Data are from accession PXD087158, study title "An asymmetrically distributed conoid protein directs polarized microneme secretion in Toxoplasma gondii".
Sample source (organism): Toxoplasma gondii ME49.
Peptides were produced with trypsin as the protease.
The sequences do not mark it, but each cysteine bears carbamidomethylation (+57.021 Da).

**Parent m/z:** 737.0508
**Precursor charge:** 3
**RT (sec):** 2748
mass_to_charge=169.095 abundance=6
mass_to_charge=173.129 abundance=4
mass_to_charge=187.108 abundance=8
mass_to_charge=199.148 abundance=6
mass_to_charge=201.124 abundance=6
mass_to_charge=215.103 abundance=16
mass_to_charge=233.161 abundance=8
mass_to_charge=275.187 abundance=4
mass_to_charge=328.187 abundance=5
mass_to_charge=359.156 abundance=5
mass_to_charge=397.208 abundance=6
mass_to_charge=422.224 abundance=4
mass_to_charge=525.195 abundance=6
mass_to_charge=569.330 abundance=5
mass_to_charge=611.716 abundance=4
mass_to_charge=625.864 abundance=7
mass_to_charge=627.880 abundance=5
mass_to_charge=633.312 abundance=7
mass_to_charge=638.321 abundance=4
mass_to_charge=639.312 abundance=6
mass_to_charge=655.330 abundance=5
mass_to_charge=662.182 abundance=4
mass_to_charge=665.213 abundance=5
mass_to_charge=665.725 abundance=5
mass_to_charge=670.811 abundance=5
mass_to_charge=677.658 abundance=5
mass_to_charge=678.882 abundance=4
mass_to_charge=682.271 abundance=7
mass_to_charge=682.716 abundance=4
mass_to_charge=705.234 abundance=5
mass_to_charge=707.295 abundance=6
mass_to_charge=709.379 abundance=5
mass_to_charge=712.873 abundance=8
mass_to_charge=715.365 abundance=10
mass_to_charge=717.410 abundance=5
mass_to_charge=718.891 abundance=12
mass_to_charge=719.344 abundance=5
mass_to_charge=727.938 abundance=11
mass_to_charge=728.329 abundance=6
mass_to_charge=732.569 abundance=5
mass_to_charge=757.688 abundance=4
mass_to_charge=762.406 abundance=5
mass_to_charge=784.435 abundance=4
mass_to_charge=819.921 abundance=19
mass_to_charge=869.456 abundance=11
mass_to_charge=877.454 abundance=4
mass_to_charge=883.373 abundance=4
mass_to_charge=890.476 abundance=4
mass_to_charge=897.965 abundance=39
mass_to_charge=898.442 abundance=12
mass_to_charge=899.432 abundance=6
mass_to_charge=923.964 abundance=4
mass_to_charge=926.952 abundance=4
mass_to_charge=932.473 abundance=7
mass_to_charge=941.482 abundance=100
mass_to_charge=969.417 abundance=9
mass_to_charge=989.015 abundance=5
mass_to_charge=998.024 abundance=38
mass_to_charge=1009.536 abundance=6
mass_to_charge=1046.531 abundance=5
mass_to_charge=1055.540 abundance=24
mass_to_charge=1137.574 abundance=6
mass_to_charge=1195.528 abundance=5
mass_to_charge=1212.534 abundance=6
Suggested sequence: VDISGVDVSSIKDEQFGASKK
Probability: 0.90
PTMs: none
Elemental formula: C95H157N25O35
Precursor error: +1.4 ppm
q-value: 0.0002
Protein: Ribosomal protein RPL6 (RPL6, S8EXW9)
Protein positions: 187-207
Protein's organism: Toxoplasma gondii
Residues whose order the peaks leave open: S9-K21
Marked peaks:
y18^2 941.48
y17^2 897.97
y19^2 998.02
y20^2 1055.54
y15^2 819.92
b2 215.10
y16^2 869.46
a2 187.11
y13^2 712.87
y18-H2O^2 932.47
int(IS) 201.12
b4-H2O 397.21
y14^2 762.41
int(SGVD) 359.16
y20-H2O^2 1046.53
y19-H2O^2 989.02
b3 328.19
int(IS-CO) 173.13